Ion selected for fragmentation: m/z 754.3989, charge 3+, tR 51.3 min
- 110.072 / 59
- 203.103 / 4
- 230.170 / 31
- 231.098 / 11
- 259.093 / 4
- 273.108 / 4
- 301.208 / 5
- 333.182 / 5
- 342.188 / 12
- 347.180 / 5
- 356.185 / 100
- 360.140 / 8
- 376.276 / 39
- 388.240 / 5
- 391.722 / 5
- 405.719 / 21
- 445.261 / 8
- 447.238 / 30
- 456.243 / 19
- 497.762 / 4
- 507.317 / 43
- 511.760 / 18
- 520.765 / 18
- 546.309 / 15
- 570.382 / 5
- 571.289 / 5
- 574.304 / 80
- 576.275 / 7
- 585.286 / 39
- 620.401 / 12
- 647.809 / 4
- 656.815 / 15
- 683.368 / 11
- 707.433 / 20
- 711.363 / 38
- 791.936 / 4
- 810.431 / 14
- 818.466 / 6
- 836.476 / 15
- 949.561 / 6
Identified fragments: 376.276 (y1), 507.317 (y2), 620.401 (y3), 707.433 (y4), 836.476 (y5), 949.561 (y6), 301.208 (b1), 388.240 (b2), 445.261 (b3), 574.304 (b4), 711.363 (b5), 356.185 (b5++), 810.431 (b6), 405.719 (b6++), 456.243 (b7++), 520.765 (b8++), 585.286 (b9++), 656.815 (b10++), 818.466 (y5-H2O), 347.180 (b5-H2O++), 447.238 (b7-H2O++), 511.760 (b8-H2O++), 576.275 (b9-H2O++), 647.809 (b10-H2O++), 546.309 (a4), 683.368 (a5), 203.103 (int(TE-CO)), 231.098 (int(TE)), 259.093 (int(EE)), 273.108 (int(EE(+14.02))), 360.140 (int(TEE)), 110.072 (Imm-H), 230.170 (cleaved tag)
Possible peptides:
  (+229.16)-ASGEHVTEEE(+14.02)IESLMK(+229.16) - 85%
  (+229.16)-ASGEHVTEE(+14.02)EIESLMK(+229.16) - 5%
Too few site-determining ions to place the modification firmly.
PTMs: a TMT 6/10/11-plex tag on the N-terminus, methylation on E10 and a TMT 6/10/11-plex tag on K16 | Molecular formula: C91[13C]8H163N21[15N]2O34S | Error: +3.8 ppm | Explained intensity: 95% | Cleavages seen: 15 of 15 | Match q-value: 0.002 | Protein: Troponin C, skeletal muscle (Tnnc2, P20801) | Protein positions: 122-137 | Observed mass: 2260.175 Da

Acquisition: Organism: Mus musculus. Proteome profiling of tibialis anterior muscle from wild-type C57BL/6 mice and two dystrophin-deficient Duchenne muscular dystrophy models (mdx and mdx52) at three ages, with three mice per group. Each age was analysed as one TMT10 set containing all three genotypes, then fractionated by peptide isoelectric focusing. Sample conditions: strain: C57BL/6 background; material: tibialis anterior muscle; health: mixed: healthy and Duchenne muscular dystrophy models; multiplexed genotypes: wild type, mdx, mdx52 (3 mice each); fraction: IEF fraction 47. Cleaved with trypsin. Instrument and fragmentation method: Q Exactive, HCD.